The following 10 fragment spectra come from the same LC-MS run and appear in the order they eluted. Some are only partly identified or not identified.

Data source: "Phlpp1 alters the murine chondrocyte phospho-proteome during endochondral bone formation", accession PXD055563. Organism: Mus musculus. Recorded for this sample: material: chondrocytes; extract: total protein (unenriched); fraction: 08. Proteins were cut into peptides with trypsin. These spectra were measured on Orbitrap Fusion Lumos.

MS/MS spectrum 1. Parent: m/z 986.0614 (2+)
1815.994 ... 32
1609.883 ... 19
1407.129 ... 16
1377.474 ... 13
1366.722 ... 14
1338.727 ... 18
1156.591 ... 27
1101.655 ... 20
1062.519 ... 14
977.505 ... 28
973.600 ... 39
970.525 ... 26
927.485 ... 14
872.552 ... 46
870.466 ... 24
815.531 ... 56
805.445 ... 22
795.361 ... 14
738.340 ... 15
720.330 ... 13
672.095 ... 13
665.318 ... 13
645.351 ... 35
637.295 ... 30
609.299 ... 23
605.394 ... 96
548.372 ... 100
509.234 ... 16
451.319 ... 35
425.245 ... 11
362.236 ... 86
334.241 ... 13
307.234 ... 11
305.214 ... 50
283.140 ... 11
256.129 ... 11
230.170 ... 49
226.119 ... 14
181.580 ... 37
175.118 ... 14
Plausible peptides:
- [+304.2071]-GP[+15.9949]P[+15.9949]GPQGATGPLGPK[+304.2071] | 0.70
- none of these | 0.30
Labelled peaks:
int PQ	226.119
int TGP	256.129
int GPQ	283.140
whole tag	305.214
a1	334.241
b1	362.236
y1	451.319
int P[+15.9949]P[+15.9949]GPQ	509.234
y2	548.372
y3	605.394
b4	645.351
y14²⁺	805.445
y5	815.531
b6	870.466
y6	872.552
b7	927.485
y7	973.600
y9	1101.655
b10	1156.591
a12	1338.727
b12	1366.722
y14	1609.883

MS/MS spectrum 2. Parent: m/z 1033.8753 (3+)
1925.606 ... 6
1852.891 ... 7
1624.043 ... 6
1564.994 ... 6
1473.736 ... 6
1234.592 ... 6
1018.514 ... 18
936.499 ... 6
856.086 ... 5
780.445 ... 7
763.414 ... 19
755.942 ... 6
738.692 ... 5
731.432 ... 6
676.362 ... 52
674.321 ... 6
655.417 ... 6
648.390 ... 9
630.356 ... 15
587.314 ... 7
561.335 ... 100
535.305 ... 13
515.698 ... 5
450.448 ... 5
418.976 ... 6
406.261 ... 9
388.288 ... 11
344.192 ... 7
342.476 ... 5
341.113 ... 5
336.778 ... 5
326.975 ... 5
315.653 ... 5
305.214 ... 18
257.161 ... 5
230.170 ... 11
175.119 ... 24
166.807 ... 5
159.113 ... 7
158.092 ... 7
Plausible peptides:
- [+304.2071]-TEIDK[+304.2071]PSQMQVTDVQDN[+0.9840]SISVR | 0.90
Precursor mass error: -0.3 ppm
Backbone bonds with an ion: 9 of 21
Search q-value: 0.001
Order not shown by the fragments: K5-V11, T12-D13, V14-D16, S18-V21
Labelled peaks:
y1-NH3	158.092
y1	175.119
y2-NH3	257.161
whole tag	305.214
y3-NH3	344.192
b1	406.261
b2	535.305
y5	561.335
b3	648.390
y6	676.362
b4	763.414
y9	1018.514
y11	1234.592

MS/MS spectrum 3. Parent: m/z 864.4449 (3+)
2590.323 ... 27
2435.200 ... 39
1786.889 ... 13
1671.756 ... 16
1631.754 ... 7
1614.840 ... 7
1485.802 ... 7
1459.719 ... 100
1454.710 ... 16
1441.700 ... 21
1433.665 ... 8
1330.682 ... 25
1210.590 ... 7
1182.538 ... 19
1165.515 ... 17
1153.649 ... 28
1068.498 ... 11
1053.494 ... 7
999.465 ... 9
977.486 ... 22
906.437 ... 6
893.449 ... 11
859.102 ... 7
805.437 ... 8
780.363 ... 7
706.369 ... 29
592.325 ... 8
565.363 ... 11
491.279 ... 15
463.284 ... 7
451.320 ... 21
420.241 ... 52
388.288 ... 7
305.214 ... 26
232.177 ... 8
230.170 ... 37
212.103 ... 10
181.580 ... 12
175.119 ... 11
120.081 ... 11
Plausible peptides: unidentified

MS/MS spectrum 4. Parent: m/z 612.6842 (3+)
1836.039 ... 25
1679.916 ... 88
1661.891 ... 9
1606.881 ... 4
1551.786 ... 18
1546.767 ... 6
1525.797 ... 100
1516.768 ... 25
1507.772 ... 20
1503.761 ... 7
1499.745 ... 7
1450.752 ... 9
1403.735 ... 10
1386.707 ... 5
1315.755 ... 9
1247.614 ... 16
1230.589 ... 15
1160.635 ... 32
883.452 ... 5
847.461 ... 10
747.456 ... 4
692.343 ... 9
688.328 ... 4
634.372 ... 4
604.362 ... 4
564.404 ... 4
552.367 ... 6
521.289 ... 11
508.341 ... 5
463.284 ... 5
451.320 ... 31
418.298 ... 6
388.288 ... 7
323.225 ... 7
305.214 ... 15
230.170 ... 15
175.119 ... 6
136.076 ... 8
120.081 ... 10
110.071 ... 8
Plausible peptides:
- [+304.2071]-TDLLLEPYNK[+304.2071] with a sodium ion in place of a proton (+21.982 Da); the site is not settled | 0.40
- none of these | 0.60
Labelled peaks:
immonium Y	136.076
whole tag	305.214
y1	451.320
b2	521.289
b3	634.372
b4	747.456
y8	1315.755
precursor	1836.039

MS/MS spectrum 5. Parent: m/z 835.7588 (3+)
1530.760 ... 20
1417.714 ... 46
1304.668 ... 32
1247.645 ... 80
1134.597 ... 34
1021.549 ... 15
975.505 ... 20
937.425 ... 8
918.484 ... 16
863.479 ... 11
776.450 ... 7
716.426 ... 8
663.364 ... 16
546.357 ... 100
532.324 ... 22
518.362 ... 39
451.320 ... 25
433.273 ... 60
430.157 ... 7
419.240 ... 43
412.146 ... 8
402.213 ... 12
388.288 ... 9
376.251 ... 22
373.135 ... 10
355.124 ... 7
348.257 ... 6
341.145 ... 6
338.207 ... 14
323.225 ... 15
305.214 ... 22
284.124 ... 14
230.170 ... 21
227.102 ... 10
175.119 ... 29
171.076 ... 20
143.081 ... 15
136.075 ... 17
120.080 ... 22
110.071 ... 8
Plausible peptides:
- [+304.2071]-AGLP[+15.9949]GSDGP[+15.9949]P[+15.9949]GP[+15.9949]P[+15.9949]GTSLMLPFR | 0.75
- none of these | 0.25
Labelled peaks:
immonium F	120.080
int P[+15.9949]G-CO	143.081
int P[+15.9949]G	171.076
y1	175.119
int P[+15.9949]P[+15.9949]	227.102
int GP[+15.9949]P[+15.9949]	284.124
whole tag	305.214
int GP[+15.9949]P[+15.9949]G	341.145
a1	348.257
int P[+15.9949]GSD	373.135
b1	376.251
y3-NH3	402.213
y3	419.240
int P[+15.9949]GSDG	430.157
b2	433.273
a3	518.362
y4	532.324
b3	546.357
y5	663.364
b5	716.426
y6	776.450
y7	863.479
b7	918.484
b8	975.505
y9	1021.549
y10	1134.597
y11	1247.645
y12	1304.668
y13	1417.714
y14	1530.760

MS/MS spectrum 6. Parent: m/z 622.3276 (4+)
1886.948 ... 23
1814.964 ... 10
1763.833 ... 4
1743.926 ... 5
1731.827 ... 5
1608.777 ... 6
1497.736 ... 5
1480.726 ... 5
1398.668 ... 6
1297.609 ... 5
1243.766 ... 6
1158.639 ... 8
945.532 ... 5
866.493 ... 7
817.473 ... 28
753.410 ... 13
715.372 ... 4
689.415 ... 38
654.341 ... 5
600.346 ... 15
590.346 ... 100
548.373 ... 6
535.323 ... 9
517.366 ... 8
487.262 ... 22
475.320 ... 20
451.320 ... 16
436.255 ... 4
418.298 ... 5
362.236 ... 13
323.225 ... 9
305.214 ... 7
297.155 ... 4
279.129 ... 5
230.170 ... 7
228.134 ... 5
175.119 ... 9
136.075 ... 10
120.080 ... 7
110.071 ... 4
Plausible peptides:
- [+304.2071]-GIDVQQVSLVINYDLPTNR + a calcium ion in place of two protons (+37.947 Da) (site open) | 0.90
Labelled peaks:
immonium Y	136.075
y1	175.119
int VQ	228.134
whole tag	305.214
b1	362.236
b2	475.320
y4	487.262
b3	590.346
y5	600.346
b4	689.415
b5	817.473
b6	945.532
b14	1886.948

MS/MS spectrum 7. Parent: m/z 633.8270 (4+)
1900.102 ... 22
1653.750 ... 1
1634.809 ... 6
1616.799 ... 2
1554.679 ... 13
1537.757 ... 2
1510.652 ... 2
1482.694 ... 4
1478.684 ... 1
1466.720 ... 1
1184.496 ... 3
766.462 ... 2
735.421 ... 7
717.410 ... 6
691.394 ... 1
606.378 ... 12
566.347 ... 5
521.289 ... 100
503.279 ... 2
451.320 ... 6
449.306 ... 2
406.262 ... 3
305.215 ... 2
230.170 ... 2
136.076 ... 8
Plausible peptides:
- [+304.2071]-TDITYPAGFMDVISIDK[+304.2071] with a calcium ion in place of two protons (+37.947 Da) (unlocalised) | 0.90
Labelled peaks:
immonium Y	136.076
whole tag	305.215
b1	406.262
y1	451.320
b2-H2O	503.279
b2	521.289
y2	566.347
a3	606.378
b4-H2O	717.410
b4	735.421
y4	766.462
y10	1466.720
y11	1537.757
b11	1554.679
y12-H2O	1616.799
y12	1634.809
b12	1653.750

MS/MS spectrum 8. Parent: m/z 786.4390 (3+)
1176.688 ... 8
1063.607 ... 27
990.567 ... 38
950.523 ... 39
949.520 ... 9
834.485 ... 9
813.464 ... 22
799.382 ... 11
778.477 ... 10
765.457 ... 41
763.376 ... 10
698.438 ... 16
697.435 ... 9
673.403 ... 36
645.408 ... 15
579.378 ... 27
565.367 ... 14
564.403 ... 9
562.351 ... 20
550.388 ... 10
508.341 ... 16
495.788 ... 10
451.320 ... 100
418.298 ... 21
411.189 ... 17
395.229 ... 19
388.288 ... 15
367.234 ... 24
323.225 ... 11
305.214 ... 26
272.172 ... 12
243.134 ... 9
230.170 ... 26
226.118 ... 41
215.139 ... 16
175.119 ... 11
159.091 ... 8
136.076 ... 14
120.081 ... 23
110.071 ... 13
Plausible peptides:
- EIADLGEALATAVIPQWQK[+304.2071] | 0.90
Precursor mass error: -0.5 ppm
Backbone bonds with an ion: 6 of 18
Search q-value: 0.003
Order not shown by the fragments: E1-I2, A3-A8, L9-I14, P15-Q16
Labelled peaks:
immonium W	159.091
a2	215.139
b2	243.134
whole tag	305.214
b4-H2O	411.189
y1	451.320
y5²⁺	495.788
y2-NH3	562.351
y2	579.378
y3	765.457
b8	799.382
y5	990.567

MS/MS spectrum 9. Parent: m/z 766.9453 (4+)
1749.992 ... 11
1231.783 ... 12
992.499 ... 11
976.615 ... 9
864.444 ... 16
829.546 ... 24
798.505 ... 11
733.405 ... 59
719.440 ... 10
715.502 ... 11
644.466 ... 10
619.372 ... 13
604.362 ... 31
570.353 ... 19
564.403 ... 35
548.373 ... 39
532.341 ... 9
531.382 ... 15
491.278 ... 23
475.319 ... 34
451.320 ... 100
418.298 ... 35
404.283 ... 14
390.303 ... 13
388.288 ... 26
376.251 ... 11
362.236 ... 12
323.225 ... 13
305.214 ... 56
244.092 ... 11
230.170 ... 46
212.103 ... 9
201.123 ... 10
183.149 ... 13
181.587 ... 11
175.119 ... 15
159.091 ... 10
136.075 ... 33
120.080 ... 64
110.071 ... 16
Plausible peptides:
- [+304.2071]-ADLEMQIENLK[+304.2071]EELAYLK[+304.2071] via the M+2 peak | 0.85
- none of these | 0.15
Backbone bonds with an ion: 9 of 17
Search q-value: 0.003
Order not shown by the fragments: I7-L14, A15-Y16
Labelled peaks:
immonium Y	136.075
whole tag	305.214
b1	376.251
y1	451.320
b2	491.278
y2	564.403
b3	604.362
b4	733.405
y4	798.505
b5	864.444
b6	992.499

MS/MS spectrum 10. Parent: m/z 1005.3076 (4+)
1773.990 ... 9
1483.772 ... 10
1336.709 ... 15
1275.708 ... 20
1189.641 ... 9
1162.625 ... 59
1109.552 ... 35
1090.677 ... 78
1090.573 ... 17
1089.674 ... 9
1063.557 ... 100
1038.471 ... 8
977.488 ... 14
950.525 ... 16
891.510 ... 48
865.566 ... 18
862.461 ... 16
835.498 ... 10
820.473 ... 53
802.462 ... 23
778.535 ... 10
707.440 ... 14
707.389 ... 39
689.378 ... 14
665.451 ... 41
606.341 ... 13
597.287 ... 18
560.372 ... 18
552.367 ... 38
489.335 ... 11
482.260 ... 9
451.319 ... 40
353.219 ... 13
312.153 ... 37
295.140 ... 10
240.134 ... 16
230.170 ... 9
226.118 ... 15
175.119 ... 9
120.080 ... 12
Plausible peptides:
- [+304.2071]-EATTLAN[+0.9840]GVLASLNLPAAIEDVSGDTVPQSILTK[+304.2071] | 0.85
- none of these | 0.15
Precursor mass error: -0.1 ppm
Backbone bonds with an ion: 14 of 33
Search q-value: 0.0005
Order not shown by the fragments: E1-T3, N7-G8, A11-L15, P16-V27, P28-Q29
Labelled peaks:
int PQ	226.118
int PAA	240.134
int LPAA	353.219
y1	451.319
int PAAIE	482.260
y2	552.367
int PAAIED	597.287
b3	606.341
y3	665.451
b4-H2O	689.378
b4	707.389
y4	778.535
b5-H2O	802.462
b5	820.473
y5	865.566
b6	891.510
b8	1063.557
y7	1090.677
b9	1162.625
b10	1275.708
b15	1773.990